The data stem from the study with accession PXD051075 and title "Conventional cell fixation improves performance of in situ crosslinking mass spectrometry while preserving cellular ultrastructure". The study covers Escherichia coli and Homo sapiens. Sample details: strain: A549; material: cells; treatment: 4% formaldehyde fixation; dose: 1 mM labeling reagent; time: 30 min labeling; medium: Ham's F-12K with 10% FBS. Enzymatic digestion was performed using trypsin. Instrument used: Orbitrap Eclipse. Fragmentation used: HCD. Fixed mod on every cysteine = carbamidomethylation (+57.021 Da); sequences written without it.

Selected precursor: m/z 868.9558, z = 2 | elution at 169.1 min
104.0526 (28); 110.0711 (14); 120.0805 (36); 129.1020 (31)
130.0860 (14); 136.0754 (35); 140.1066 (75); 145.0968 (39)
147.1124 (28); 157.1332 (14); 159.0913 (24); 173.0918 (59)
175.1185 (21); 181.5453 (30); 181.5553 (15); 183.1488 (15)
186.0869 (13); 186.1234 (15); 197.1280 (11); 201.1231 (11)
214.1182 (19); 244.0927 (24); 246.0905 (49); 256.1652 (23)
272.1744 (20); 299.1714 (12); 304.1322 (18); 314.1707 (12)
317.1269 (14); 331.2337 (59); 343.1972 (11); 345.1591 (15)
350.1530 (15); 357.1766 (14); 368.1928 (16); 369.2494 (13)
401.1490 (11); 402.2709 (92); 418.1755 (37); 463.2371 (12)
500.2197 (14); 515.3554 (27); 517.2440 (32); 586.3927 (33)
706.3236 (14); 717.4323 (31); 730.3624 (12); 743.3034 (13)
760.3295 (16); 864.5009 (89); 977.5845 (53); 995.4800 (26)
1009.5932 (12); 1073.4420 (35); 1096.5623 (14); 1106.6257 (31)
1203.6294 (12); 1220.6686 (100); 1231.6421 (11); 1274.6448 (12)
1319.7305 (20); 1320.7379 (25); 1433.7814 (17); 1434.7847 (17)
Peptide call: TAMNVNEIFMAIAK(+56.03)K - 90%
PTMs: propionylation on K14
Monoisotopic mass: 1735.9001 Da
Share of listed intensity explained: 70%
Cleavages seen: 13 of 14
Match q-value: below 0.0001
Source protein: Ras-related protein Rab-5C (RAB5C, P51148)
Residues: 167-181
Observed mass: 1735.897 Da
Order taken from the database: T1-A2
Interpreted peaks: immonium M 104.0526 | immonium F 120.0805 | y1-H2O 129.1020 | y1-NH3 130.0860 | a2 145.0968 | y1 147.1124 | b2 173.0918 | int NV-CO 186.1234 | int NV 214.1182 | int NE 244.0927 | int MN 246.0905 | int AK(+56.03) 256.1652 | b3 304.1322 | int AMN 317.1269 | y2 331.2337 | int MNV 345.1591 | int FMA 350.1530 | int NEI 357.1766 | int IAK(+56.03) 369.2494 | b4-NH3 401.1490 | y3 402.2709 | b4 418.1755 | int IFMA 463.2371 | b5-NH3 500.2197 | y4 515.3554 | b5 517.2440 | y5 586.3927 | y6 717.4323 | b7-NH3 743.3034 | b7 760.3295 | y7 864.5009 | y8 977.5845 | y9 1106.6257 | y10 1220.6686 | y11 1319.7305 | y11 M+1 1320.7379 | y12 1433.7814 | y12 M+1 1434.7847